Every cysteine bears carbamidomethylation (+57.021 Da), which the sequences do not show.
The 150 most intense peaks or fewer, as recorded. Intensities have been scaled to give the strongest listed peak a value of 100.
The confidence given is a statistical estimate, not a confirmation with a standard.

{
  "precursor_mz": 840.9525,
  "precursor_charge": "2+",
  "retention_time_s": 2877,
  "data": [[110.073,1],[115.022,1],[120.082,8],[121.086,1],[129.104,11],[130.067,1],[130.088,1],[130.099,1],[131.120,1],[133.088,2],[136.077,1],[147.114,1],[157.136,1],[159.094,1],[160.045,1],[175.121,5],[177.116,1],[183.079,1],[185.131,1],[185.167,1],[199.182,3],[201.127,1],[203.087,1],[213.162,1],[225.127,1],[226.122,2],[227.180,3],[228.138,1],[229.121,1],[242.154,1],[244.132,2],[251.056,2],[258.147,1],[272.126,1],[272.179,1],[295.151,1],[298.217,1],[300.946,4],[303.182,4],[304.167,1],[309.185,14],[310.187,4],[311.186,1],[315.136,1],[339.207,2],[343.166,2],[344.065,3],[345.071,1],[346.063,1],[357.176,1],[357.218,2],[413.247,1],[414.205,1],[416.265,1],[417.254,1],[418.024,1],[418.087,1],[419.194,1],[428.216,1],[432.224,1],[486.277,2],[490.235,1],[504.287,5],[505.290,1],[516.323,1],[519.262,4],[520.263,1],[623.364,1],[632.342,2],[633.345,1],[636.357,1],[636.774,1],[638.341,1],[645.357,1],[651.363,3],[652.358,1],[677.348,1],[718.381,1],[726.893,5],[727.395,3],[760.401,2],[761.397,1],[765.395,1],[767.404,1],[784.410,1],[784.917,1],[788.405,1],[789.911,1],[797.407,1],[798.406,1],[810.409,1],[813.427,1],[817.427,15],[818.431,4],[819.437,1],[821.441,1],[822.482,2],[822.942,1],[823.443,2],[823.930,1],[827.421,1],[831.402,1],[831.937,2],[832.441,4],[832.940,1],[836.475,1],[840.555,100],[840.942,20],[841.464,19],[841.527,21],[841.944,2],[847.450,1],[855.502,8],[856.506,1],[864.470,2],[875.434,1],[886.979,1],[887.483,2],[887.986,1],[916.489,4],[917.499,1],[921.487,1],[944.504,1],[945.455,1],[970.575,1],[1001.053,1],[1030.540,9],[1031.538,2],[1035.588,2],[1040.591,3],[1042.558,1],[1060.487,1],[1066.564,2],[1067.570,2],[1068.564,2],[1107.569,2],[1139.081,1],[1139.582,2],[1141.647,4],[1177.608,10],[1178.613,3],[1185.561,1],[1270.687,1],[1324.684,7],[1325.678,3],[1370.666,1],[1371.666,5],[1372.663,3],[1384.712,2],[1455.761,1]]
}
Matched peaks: y7 at 817.43, y10 at 1177.61, y9 at 1030.54, imm F at 120.08, y11 at 1324.68, b4 at 504.29, y12^2 at 726.89, y1 at 175.12, parent-NH3^2 at 832.44, y8 at 916.49, y4 at 519.26, y2 at 303.18, y7 M+1 at 818.43, y10 M+1 at 1178.61, y12^2 M+1 at 727.40, y11 M+1 at 1325.68, b5 at 651.36, y9 M+1 at 1031.54, b4-H2O at 486.28, int. DK at 244.13, y5 at 632.34, b3 at 357.22, b7 at 864.47, y6 at 760.40, parent-H2O^2 at 831.94, b3-H2O at 339.21, int. QL at 242.15, parent-NH3^2 M+1 at 832.94, a2 at 201.13, y13^2 at 784.41, b6 at 765.40, y8 M+1 at 917.50, a5 at 623.36, y4 M+1 at 520.26, imm F M+1 at 121.09, b4 M+1 at 505.29, y13^2 M+1 at 784.92, y7 M+2 at 819.44, b7-NH3 at 847.45, a7 at 836.48, y3 at 432.22, b2 at 229.12, y12-NH3^2 at 718.38, y5 M+1 at 633.35, b8 at 921.49
Possible sequences:
1. LDKFFNVGQLSEQR [almost certain, 99%]
Modifications: none
Chemical formula: C75H117N21O23
Calculated monoisotopic mass: 1679.8631 Da
Matched intensity: 29%
Cleavages seen: 13 of 13
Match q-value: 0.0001
Observed mass: 1679.890 Da
Looks chimeric with: ILADQTGQPIEVIER, charge 2, m/z 841.47; its peaks: b2 at 227.18, b3 at 298.22, y2 at 304.17, b4 at 413.25, y4 at 516.32, y7 at 855.50, y9 at 1040.59, y13 at 1455.76

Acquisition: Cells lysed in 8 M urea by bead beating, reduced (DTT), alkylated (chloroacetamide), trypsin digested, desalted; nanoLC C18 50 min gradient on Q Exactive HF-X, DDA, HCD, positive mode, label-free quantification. Enzymatic digestion was performed using trypsin. Spectra from Q Exactive HF-X, fragmentation method HCD.